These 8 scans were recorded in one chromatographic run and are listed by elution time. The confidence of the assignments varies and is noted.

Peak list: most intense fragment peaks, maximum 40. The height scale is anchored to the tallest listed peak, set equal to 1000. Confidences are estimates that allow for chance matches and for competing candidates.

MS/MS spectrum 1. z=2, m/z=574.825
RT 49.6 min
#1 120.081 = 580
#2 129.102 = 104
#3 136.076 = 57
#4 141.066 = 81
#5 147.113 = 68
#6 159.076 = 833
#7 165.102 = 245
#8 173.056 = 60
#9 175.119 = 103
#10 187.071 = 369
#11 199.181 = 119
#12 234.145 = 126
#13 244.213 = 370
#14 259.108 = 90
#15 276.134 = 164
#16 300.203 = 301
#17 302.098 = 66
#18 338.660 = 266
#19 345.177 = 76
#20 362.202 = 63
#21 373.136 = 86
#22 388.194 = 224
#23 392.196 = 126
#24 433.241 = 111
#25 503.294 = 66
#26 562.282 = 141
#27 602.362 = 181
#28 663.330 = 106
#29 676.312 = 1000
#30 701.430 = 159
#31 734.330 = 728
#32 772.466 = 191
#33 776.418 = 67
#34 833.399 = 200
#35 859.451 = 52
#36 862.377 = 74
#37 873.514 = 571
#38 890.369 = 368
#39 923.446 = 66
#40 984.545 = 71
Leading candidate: FQTAVVNTIR
Confidence in the match: high, 99%
Explained peaks: y1 175.12, y4 503.29, y5 602.36, y6 701.43, y7 772.47, y8 873.51, b2 276.13, y9-NH3 984.55, b2-NH3 259.11, immonium F 120.08

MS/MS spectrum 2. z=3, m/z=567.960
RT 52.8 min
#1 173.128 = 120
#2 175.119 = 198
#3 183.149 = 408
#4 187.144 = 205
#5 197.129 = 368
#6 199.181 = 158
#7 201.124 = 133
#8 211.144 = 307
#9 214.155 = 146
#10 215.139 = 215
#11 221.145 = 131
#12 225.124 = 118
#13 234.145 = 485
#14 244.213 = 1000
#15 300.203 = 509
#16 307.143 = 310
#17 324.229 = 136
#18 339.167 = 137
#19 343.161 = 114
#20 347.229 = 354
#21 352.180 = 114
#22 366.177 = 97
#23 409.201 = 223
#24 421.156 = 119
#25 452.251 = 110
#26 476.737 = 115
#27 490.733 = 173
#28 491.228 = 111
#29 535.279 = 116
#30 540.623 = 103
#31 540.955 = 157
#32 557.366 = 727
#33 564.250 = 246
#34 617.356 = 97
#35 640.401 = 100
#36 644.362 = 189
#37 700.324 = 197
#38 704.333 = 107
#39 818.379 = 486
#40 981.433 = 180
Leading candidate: QLDIHNNYM[+15.9949]PILSK
Confidence in the match: low, 60%
Lower-ranked matches: other, low, 40%
Explained peaks: y2 234.15, y3 347.23, y5 557.37, y6-CH4SO 640.40, b2-NH3 225.12, b3-H2O 339.17, b4-H2O 452.25, b6-NH3 704.33, b6-H2O++ 352.18, b7-NH3 818.38, b7-H2O++ 409.20, b8-NH3 981.43, b8-H2O++ 490.73, b8-NH3++ 491.23, b9-H2O++ 564.25, a2 214.16, PIL internal 324.23, DIH internal 366.18

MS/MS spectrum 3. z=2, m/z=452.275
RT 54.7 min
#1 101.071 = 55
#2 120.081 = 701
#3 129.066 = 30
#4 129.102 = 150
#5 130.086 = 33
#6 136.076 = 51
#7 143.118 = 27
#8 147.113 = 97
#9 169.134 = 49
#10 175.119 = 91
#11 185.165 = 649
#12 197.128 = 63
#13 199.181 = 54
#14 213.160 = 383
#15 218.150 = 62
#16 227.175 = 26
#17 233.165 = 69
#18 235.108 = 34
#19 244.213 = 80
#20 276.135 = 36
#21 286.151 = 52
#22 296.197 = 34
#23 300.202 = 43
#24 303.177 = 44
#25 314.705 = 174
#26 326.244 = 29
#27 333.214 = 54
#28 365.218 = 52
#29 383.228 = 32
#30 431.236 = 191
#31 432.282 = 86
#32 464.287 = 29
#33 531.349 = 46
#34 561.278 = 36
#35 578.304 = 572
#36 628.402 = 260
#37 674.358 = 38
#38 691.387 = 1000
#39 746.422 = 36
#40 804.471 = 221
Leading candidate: VLLFQQR
Confidence in the match: high, 99%
Explained peaks: y1 175.12, y2 303.18, y3 431.24, y4 578.30, y5 691.39, y6 804.47, b2 213.16, b3 326.24, y2-NH3 286.15, y4-NH3 561.28, y5-NH3 674.36, a2 185.17, LL-CO internal 199.18, LL internal 227.18, FQ internal 276.14, immonium Q 101.07, immonium F 120.08

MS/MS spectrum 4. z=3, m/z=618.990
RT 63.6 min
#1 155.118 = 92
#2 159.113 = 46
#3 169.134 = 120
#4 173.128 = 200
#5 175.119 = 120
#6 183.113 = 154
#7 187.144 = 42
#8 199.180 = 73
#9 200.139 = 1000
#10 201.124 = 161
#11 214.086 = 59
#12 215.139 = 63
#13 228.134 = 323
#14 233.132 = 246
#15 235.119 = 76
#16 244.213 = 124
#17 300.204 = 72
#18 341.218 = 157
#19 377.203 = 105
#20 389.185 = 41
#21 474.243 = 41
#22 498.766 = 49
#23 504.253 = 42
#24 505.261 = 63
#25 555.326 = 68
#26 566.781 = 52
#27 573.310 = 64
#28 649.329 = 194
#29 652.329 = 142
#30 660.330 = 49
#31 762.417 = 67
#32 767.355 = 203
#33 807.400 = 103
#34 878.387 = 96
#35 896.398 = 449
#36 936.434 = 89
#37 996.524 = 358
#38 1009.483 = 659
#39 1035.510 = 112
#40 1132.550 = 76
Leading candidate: M[+15.9949]IQAAQSIPHLPTFER
Confidence in the match: fairly high, 90%
Explained peaks: y1 175.12, y5 649.33, y6 762.42, y8 996.52, y8++ 498.77, b3 389.19, a2 233.13
Probable co-eluting peptide: NLLEDFQTEK, charge 2, m/z 618.81; its peaks: b2 228.13, b3 341.22, y3 377.20, y4 505.26, y5 652.33, y6 767.36, y7 896.40, y8 1009.48

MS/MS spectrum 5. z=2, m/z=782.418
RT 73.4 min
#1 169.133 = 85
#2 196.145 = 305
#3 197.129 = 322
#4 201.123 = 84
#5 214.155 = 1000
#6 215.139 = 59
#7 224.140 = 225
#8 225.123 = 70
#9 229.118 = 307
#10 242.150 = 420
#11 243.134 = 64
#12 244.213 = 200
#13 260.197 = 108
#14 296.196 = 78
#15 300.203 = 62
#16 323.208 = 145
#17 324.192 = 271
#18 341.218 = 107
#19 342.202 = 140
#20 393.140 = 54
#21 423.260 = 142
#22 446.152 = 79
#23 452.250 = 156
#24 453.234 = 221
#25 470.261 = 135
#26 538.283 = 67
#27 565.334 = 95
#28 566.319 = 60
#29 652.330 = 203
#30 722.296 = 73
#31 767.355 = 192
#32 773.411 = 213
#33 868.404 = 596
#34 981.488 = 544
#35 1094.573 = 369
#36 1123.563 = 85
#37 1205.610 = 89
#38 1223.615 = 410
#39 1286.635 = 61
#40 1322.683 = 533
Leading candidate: QIVELLTDNDYLK
Confidence in the match: high, 99%
Explained peaks: y2 260.20, y3 423.26, y4 538.28, y5 652.33, y6 767.36, y7 868.40, y8 981.49, y9 1094.57, y10 1223.62, y11 1322.68, b2 242.15, b3 341.22, b4 470.26, y10-H2O 1205.61, b2-H2O 224.14, b2-NH3 225.12, b3-H2O 323.21, b3-NH3 324.19, b4-H2O 452.25, b4-NH3 453.23, b5-H2O 565.33, b5-NH3 566.32, b10-H2O 1123.56, b11-H2O 1286.64, a2 214.16, prec-H2O++ 773.41, LT-H2O internal 197.13, VE-CO internal 201.12, LT internal 215.14, VE internal 229.12, EL internal 243.13, IVE internal 342.20, NDY internal 393.14, TDND internal 446.15

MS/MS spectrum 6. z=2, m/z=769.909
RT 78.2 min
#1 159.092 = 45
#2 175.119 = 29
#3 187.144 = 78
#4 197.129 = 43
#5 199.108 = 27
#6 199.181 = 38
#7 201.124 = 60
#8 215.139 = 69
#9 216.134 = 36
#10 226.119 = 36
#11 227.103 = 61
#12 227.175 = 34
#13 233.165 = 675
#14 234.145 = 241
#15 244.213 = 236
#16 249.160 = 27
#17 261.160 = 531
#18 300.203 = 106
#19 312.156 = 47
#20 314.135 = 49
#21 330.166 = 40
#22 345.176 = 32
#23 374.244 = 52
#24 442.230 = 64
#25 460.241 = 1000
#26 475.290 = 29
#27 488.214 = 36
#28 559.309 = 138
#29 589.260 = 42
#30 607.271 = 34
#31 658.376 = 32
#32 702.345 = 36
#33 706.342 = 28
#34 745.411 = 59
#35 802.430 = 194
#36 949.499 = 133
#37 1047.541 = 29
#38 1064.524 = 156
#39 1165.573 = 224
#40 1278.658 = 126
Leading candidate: FLLTDFGSVVPESK
Confidence in the match: high, 99%
Explained peaks: y2 234.15, y4 460.24, y5 559.31, y6 658.38, y7 745.41, y8 802.43, y9 949.50, y10 1064.52, y11 1165.57, y12 1278.66, b2 261.16, b3 374.24, b4 475.29, y2-H2O 216.13, y3-H2O 345.18, y4-H2O 442.23, a2 233.17, LT-CO internal 187.14, VP internal 197.13, PE-CO internal 199.11, LL-CO internal 199.18, LT internal 215.14, PE internal 227.10, LL internal 227.18, LTD-H2O internal 312.16, PES internal 314.14, LTD internal 330.17

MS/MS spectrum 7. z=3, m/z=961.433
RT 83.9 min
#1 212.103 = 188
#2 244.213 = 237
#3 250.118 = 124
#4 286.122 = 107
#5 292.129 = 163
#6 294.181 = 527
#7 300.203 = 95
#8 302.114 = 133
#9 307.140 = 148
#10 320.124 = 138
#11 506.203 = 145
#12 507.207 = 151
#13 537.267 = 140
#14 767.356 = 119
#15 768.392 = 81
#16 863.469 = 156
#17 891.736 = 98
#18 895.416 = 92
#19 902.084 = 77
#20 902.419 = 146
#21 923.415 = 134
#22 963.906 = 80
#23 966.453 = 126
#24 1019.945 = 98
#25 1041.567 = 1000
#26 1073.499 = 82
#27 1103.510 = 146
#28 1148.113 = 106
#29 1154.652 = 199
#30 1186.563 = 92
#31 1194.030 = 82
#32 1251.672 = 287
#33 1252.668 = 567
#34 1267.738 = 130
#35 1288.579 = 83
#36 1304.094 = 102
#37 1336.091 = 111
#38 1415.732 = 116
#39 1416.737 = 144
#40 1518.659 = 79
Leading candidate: NPPGMFSLLDDIC[+57.0215]ATM[+15.9949]HAQTEGADFK
Confidence in the match: medium, 80%
Lower-ranked matches: NPPGM[+15.9949]FSLLDDIC[+57.0215]ATMHAQTEGADFK, very low, 10%
Explained peaks under the best match: y2 294.18, y5 537.27, y7 767.36, y8 895.42, y9 966.45, y10 1103.51, y18++ 1019.95, y24++ 1336.09, y25+++ 923.42, b2 212.10, y14-CH4SO 1518.66, y24-CH4SO++ 1304.09, b3-NH3 292.13, PGM internal 286.12

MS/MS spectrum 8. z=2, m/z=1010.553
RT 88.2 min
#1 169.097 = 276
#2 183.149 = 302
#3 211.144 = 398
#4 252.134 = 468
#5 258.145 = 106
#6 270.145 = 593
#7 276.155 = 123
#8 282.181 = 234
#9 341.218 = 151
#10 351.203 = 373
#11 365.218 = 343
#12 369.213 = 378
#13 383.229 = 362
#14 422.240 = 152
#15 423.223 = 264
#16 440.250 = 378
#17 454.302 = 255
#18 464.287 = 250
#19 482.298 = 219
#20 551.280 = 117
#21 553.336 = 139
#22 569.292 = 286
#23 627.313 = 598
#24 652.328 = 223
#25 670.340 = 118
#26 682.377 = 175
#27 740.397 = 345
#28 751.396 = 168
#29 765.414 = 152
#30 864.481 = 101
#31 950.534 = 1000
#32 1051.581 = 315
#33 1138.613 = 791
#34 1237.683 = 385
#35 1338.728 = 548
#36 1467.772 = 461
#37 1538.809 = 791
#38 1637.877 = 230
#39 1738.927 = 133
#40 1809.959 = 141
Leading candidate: IPATVAETVSTPLLGFFEK
Confidence in the match: high, 99%
Explained peaks: y2 276.16, y3 423.22, y5 627.31, y6 740.40, y8 950.53, y9 1051.58, y10 1138.61, y11 1237.68, y12 1338.73, y13 1467.77, y14 1538.81, y15 1637.88, y16 1738.93, y17 1809.96, b2 211.14, b3 282.18, b4 383.23, b5 482.30, b6 553.34, b7 682.38, y2-H2O 258.15, b4-H2O 365.22, b5-H2O 464.29, b8-H2O 765.41, b9-H2O 864.48, a2 183.15, a5 454.30, PA internal 169.10, PAT-H2O internal 252.13, PAT internal 270.15, PATV internal 369.21, PATVA internal 440.25, PATVAE internal 569.29

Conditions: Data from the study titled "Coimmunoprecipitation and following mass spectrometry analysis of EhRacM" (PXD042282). The sample originates from Entamoeba histolytica HM-1:IMSS. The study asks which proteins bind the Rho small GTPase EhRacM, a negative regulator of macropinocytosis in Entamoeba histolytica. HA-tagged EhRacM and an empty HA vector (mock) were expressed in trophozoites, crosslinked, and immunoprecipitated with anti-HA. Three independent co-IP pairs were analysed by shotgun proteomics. Sample details: strain: HM-1:IMSS; material: trophozoites; genotype: empty vector (pEhEx-HA mock); treatment: DSP crosslinking; medium: BIS medium; extract: anti-HA co-immunoprecipitation eluate. Enzymatic digestion was performed using trypsin. Source instrument: Orbitrap Fusion Lumos.